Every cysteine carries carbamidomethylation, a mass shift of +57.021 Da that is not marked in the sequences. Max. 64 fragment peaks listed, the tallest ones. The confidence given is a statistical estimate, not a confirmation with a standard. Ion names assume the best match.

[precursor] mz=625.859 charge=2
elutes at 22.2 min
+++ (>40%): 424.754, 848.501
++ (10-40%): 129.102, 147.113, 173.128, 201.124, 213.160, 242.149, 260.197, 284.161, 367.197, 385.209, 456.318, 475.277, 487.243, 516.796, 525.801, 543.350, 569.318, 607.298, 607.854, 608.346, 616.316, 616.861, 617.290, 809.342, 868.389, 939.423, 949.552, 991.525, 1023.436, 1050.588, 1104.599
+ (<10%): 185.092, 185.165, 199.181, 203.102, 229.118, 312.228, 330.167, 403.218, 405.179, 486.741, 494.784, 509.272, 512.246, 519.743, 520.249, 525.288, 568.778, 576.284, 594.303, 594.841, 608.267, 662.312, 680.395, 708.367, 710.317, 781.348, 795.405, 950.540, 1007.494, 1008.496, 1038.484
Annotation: y1 +K = 147.113; y2 +L = 260.197; y4 +PV = 456.318; y5 +S = 543.350; y8 +PAH = 848.501; y8++ = 424.754; y9 +T = 949.552; y9++ = 475.277; y10 +T = 1050.588; y10++ = 525.801; y11++ +S = 569.318; b2 +LS = 201.124; b4 +TT = 403.218; b7 +PAH = 708.367; b8 +S = 795.405; b10 +PV = 991.525; b11 +L = 1104.599; y1-H2O = 129.102; y10-H2O++ = 516.796; b3-H2O = 284.161; b4-H2O = 385.209; a2 = 173.128; precursor-H2O++ = 616.861; SP internal = 185.092; VL-CO internal = 185.165; TT internal = 203.102; VL internal = 213.160
Likeliest peptide: LSTTPAHSPVLK
Probability: 99%
Chemical formula: C56H95N15O17; Bonds covered: 8 of 11

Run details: Experimental condition: run type: standard. Fragmentation was done with HCD. Origin: chemical peptide synthesis.